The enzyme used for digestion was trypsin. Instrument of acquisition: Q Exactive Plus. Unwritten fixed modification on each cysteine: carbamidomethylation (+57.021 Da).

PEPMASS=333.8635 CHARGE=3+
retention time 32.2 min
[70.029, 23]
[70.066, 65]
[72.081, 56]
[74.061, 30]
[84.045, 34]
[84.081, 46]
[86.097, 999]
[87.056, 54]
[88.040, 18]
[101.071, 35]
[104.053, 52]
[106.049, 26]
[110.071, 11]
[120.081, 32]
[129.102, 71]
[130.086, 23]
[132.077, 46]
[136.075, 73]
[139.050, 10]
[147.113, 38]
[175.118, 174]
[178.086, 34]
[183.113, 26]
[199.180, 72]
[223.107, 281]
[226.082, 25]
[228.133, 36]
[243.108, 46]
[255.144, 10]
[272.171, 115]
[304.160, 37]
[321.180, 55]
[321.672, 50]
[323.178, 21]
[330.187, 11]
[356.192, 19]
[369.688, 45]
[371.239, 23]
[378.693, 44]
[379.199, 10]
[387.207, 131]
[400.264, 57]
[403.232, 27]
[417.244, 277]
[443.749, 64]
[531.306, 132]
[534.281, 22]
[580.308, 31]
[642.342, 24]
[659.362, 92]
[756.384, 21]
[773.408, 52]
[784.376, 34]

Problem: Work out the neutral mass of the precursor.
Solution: Applying (m/z − 1.00728) × 3 yields 998.569 Da.

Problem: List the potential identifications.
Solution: IINQMKPR
Match probability: 99%
Alternatives: none

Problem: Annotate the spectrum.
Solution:
- y1, 175.118
- y2, 272.171
- y3, 400.264
- y4, 531.306
- y5, 659.362
- y5^2+, 330.187
- y6, 773.408
- y6^2+, 387.207
- y7^2+, 443.749
- y2-17, 255.144
- y5-17, 642.342
- y5-17^2+, 321.672
- y6-17, 756.384
- y6-17^2+, 378.693
- b6-17^2+, 356.192
- a2, 199.180
- internal IN, 228.133
- internal NQ, 243.108
- imm P, 70.066
- imm Q-17, 84.045
- imm K-17, 84.081
- imm L/I, 86.097
- imm N, 87.056
- imm Q, 101.071
- imm M, 104.053